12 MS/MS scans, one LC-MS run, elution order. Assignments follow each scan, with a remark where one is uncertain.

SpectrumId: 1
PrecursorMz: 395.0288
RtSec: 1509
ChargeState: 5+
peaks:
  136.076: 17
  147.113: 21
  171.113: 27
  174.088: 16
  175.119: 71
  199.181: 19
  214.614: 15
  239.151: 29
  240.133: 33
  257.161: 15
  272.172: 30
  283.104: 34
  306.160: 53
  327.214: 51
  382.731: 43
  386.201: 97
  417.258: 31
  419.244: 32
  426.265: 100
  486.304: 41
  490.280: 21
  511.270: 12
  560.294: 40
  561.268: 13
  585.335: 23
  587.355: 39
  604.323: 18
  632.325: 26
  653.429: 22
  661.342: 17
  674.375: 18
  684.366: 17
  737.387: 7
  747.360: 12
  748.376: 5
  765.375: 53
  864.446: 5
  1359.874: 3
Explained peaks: 426.265 is y7 2+, 175.119 is y1, 327.214 is y5 2+, 240.133 is b2-NH3, 417.258 is y7-H2O 2+, 272.172 is y2, 239.151 is b2-H2O, 257.161 is b2, 511.270 is b9 2+
Top candidate: KQPPKEPSEVPTPKRPR [0.90]

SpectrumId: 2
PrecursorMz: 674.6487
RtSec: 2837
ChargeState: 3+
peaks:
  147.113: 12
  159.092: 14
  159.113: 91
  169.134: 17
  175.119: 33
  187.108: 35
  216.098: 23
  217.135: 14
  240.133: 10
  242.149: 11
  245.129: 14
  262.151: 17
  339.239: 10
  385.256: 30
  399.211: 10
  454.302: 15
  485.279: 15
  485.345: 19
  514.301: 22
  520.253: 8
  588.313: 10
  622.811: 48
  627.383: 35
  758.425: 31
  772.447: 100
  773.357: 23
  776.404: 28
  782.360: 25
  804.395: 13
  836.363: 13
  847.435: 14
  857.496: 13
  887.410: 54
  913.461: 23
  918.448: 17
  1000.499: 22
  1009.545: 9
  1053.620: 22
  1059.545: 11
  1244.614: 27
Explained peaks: 159.113 is a2, 887.410 is y8, 622.811 is y11 2+, 187.108 is b2, 175.119 is y1, 1244.614 is y11, 1000.499 is y9, 262.151 is y2, 399.211 is y3
Top candidate: SVTNSSSDPFLNGGPYHSR [0.90]

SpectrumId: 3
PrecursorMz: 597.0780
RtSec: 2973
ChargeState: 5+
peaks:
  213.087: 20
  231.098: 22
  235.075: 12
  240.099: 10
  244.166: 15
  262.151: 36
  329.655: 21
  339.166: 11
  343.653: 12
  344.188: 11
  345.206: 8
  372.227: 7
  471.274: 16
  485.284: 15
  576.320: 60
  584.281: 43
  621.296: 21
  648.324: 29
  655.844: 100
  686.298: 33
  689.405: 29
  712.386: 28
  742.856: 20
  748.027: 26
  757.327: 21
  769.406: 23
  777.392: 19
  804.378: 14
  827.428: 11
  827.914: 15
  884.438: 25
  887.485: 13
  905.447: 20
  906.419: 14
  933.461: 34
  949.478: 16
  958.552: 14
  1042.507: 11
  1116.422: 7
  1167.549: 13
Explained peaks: 584.281 is y10 2+, 262.151 is y2, 231.098 is b2, 213.087 is b2-H2O, 804.378 is y15 2+, 1167.549 is y10
Top candidate: TELFSQEQQAPDPSQGAPNTNHNLDSR [0.60]

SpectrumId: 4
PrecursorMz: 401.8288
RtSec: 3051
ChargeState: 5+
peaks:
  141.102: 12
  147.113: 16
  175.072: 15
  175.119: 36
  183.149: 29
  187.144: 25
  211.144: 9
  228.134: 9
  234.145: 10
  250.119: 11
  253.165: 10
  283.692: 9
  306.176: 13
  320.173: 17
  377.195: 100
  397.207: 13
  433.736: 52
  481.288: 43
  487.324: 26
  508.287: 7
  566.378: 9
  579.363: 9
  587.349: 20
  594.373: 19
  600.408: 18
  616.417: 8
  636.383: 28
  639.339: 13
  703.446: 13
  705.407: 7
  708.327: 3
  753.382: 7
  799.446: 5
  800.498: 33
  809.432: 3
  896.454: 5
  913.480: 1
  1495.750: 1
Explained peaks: 377.195 is b6 2+, 433.736 is b7 2+, 636.383 is y5, 320.173 is b5 2+, 147.113 is y1, 639.339 is b5, 253.165 is b2-NH3, 579.363 is y4, 753.382 is b6, 799.446 is y6, 896.454 is y7-NH3, 913.480 is y7
Top candidate: IRMTHNLLLNYGLYRK [0.99]

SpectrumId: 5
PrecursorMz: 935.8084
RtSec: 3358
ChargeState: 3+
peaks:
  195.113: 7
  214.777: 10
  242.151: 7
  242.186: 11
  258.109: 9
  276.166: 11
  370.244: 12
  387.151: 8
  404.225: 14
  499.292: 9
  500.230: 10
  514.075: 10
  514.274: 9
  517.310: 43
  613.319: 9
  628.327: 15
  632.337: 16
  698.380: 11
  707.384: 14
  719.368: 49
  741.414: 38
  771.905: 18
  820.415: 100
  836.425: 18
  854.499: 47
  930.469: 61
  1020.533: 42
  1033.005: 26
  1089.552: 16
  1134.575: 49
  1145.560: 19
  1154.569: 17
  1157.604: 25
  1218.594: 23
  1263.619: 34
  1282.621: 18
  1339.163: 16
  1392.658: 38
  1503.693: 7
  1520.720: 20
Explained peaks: 820.415 is y7, 719.368 is y6, 1134.575 is y10, 854.499 is b7, 517.310 is y4, 1020.533 is y9, 1392.658 is y12, 741.414 is b6, 1263.619 is y11, 1033.005 is y18 2+, 1157.604 is b10, 1218.594 is y21 2+, 1520.720 is y13, 1145.560 is y20-NH3 2+, 771.905 is b13 2+, 836.425 is b14 2+, 1282.621 is y22 2+, 1339.163 is y23 2+, 632.337 is y5, 1089.552 is y19 2+, 628.327 is b5, 707.384 is b12 2+, 404.225 is y3, 370.244 is b3, 698.380 is b12-H2O 2+, 276.166 is y2, 242.186 is b2, 258.109 is internal QE, 499.292 is b4, 387.151 is internal QEE, 1503.693 is y13-NH3, 242.151 is internal LQ
Top candidate: KLQEEIISSEKQEENSLTSDLQTR [0.99]

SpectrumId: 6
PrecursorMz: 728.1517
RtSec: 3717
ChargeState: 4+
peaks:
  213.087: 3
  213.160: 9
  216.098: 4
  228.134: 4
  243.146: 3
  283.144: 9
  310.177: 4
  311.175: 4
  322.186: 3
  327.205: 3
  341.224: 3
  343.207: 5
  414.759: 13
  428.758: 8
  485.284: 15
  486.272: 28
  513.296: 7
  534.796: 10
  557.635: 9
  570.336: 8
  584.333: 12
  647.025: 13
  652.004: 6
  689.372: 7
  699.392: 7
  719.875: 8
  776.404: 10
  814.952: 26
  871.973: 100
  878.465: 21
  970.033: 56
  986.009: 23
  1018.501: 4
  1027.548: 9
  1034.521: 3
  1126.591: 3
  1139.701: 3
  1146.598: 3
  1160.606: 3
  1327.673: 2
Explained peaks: 871.973 is y15 2+, 970.033 is y17 2+, 486.272 is b8 2+, 814.952 is y14 2+, 647.025 is y17 3+, 584.333 is b10 2+, 534.796 is b9 2+, 1027.548 is b18 2+, 213.160 is internal IV, 428.758 is b7 2+, 213.087 is internal DP
Top candidate: LIRKDMVDPVNGDTLTERDIIVLQR [0.90]

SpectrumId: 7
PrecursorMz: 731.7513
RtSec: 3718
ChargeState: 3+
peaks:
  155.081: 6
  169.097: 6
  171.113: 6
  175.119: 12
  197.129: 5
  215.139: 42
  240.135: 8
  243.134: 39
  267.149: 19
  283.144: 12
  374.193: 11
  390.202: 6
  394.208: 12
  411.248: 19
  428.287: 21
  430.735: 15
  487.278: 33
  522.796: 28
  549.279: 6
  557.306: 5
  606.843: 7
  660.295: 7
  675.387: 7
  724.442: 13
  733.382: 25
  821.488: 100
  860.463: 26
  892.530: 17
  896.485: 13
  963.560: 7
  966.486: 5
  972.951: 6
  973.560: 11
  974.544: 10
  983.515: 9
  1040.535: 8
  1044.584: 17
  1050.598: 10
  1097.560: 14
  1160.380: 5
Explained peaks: 821.488 is y8, 487.278 is b10 2+, 522.796 is b11 2+, 860.463 is b9, 428.287 is y4, 411.248 is y8 2+, 1044.584 is b11, 892.530 is y9, 430.735 is b9 2+, 724.442 is y7, 394.208 is internal PPAQ, 374.193 is b8 2+, 1050.598 is y11, 240.135 is internal AAP, 963.560 is y10, 606.843 is b13-H2O 2+, 171.113 is internal AV, 169.097 is internal AP, 155.081 is internal GP
Top candidate: SLHSAGPPLLAVSAAPPAQPLAK [0.90]
Probable second peptide in the scan: LEFFGFEDHDETGGDEGGSGSSNYKIK/4 at m/z 731.32, with 243.134 is b2, 390.202 is b3, 896.485 is y8, 983.515 is y9, 1040.535 is y10, 1097.560 is y11

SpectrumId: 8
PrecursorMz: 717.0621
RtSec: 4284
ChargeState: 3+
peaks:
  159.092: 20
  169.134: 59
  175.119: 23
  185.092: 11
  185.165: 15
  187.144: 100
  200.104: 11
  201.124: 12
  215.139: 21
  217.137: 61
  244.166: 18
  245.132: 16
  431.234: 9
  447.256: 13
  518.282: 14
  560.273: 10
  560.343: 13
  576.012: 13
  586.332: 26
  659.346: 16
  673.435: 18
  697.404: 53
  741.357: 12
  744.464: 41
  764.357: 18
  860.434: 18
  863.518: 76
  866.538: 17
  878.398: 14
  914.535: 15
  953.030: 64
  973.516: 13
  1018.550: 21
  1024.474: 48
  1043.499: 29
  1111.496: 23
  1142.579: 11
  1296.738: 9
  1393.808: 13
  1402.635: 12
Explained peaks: 953.030 is y18 2+, 217.137 is a2, 744.464 is y7, 1018.550 is y19 2+, 673.435 is y6, 245.132 is b2, 560.343 is y5, 447.256 is y4
Top candidate: IMSSTRPMSLSTIAILNSVK [0.90]

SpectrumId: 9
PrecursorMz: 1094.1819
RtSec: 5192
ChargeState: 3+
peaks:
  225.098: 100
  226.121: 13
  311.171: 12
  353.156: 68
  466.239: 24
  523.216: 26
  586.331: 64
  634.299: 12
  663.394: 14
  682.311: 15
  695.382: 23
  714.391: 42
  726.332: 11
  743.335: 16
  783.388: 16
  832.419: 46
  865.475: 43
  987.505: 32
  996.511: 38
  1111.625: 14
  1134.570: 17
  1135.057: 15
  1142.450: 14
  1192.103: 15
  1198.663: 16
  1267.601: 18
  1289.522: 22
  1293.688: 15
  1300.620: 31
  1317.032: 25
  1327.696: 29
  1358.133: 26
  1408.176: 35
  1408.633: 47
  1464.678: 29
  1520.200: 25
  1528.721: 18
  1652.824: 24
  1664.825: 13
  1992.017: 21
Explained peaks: 225.098 is b2, 353.156 is b3, 996.511 is y16 2+, 1408.176 is y23 2+, 987.505 is y16-H2O 2+, 1464.678 is y24 2+, 1520.200 is y25-NH3 2+, 466.239 is b4, 1652.824 is y13, 1289.522 is b11, 1992.017 is y16, 1528.721 is y25 2+, 1134.570 is y18 2+, 682.311 is b6, 1293.688 is y10, 1142.450 is b10, 663.394 is y5
Top candidate: SHQLTDSEDEFPEITEEMEKEIKNVFR [0.90]

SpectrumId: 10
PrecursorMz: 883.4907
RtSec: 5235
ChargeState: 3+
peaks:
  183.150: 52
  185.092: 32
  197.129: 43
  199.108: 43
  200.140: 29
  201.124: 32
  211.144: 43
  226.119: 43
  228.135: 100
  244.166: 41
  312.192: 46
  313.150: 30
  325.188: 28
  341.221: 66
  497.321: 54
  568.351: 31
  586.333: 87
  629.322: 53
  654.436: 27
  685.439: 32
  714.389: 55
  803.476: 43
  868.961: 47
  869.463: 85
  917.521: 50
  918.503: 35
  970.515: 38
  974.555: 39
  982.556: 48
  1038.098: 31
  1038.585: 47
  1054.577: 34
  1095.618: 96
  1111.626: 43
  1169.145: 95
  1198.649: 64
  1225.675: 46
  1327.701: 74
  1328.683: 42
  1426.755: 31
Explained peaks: 1095.618 is y19 2+, 1169.145 is y20 2+, 714.389 is internal PLFDQI, 917.521 is y16 2+, 1225.675 is y21 2+, 312.192 is b3, 226.119 is internal AGP, 803.476 is y14 2+, 199.108 is b2, 244.166 is y2, 1038.098 is y18 2+, 1426.755 is b12-NH3
Top candidate: TPLFDQIIDMLRVEQVKIHAGPK [0.90]

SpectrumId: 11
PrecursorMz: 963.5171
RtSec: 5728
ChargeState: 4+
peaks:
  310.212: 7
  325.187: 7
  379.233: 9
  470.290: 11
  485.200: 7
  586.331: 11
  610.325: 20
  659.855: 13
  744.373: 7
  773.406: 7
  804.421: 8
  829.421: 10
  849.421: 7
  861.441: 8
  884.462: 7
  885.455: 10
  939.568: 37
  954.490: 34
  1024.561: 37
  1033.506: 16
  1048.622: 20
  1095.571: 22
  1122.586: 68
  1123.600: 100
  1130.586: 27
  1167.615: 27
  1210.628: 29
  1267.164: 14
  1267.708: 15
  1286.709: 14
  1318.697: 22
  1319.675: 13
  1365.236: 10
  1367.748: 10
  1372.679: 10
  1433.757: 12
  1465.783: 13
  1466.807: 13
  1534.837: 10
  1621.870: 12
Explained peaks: 1123.600 is y20 2+, 1122.586 is b11, 1024.561 is y18 2+, 939.568 is y8, 954.490 is b9, 1210.628 is y22 2+, 1318.697 is b13, 1095.571 is y31 3+, 610.325 is b12 2+, 1267.164 is y23 2+, 659.855 is b13 2+, 1621.870 is y14, 470.290 is b4, 1365.236 is y25 2+, 1534.837 is y13, 310.212 is internal PVL, 485.200 is internal PNSGE
Top candidate: KILDPNSGEPAPVLSSPTPTDLSTFLSFPSPEKLLR [0.90]

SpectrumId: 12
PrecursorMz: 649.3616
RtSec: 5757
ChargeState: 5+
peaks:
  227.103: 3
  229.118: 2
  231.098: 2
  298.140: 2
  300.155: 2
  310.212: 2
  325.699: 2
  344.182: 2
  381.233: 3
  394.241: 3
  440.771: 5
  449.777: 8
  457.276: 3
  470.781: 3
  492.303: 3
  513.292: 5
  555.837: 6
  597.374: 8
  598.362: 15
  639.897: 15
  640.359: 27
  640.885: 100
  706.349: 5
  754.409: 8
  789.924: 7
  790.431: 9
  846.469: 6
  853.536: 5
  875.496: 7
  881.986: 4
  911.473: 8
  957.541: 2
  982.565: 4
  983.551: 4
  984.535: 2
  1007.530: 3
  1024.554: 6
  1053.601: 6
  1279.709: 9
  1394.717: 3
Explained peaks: 640.359 is y12 2+, 1279.709 is y12, 790.431 is y15 2+ isotope, 754.409 is y14 2+, 911.473 is b8, 789.924 is y15 2+, 1053.601 is y10, 846.469 is y16 2+, 1024.554 is b9, 982.565 is y9, 881.986 is y17 2+, 1007.530 is b9-NH3, 1394.717 is y13, 344.182 is internal LTE, 300.155 is internal ALD, 298.140 is internal PEA
Top candidate: QQHFLSGLLLTELALALDPEAEGASLLHKK [0.90]

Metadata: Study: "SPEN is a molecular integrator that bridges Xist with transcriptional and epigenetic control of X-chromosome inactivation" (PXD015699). Organism of origin: Mus musculus. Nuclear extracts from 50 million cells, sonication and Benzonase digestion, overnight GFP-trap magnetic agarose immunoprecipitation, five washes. The sample: material: nuclear extract; extract: GFP-trap immunoprecipitate. Proteins were subjected to digestion with trypsin. Fragmentation: HCD; instrument: Q Exactive HF-X.